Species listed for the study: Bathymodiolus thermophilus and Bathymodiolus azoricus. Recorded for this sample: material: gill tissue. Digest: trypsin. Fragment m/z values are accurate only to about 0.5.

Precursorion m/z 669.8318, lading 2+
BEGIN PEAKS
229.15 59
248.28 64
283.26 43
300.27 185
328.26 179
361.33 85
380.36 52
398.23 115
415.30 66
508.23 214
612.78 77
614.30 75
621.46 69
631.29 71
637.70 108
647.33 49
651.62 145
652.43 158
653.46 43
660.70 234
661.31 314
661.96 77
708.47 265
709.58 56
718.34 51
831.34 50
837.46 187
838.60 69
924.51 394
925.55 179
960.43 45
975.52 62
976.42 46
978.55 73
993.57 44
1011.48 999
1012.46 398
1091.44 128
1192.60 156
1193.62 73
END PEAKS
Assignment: GGNVSSESLM[Oxidation]LTK [0.99]
Mods: oxidation on M10
Molecular formula: C54H95N15O22S
Theoretical neutral mass: 1337.6497 Da
Intensity explained: 82%
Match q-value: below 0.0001
Order taken from the database: none
Ions assigned:
- b(3), 229.15
- y(2), 248.28
- a(4), 300.27
- b(4), 328.26
- y(3), 361.33
- b(5)-NH3, 398.23
- b(5), 415.30
- y(4), 508.23
- y(11)++, 612.78
- b(7)-NH3, 614.30
- y(5), 621.46
- b(7), 631.29
- precursor-H2O++, 661.31
- y(6), 708.47
- y(6) M+1, 709.58
- b(8), 718.34
- b(9), 831.34
- y(7), 837.46
- y(7) M+1, 838.60
- y(8), 924.51
- y(8) M+1, 925.55
- b(10)-H2O, 960.43
- b(10), 978.55
- y(9)-H2O, 993.57
- y(9), 1011.48
- y(9) M+1, 1012.46
- b(11), 1091.44
- b(12), 1192.60
- b(12) M+1, 1193.62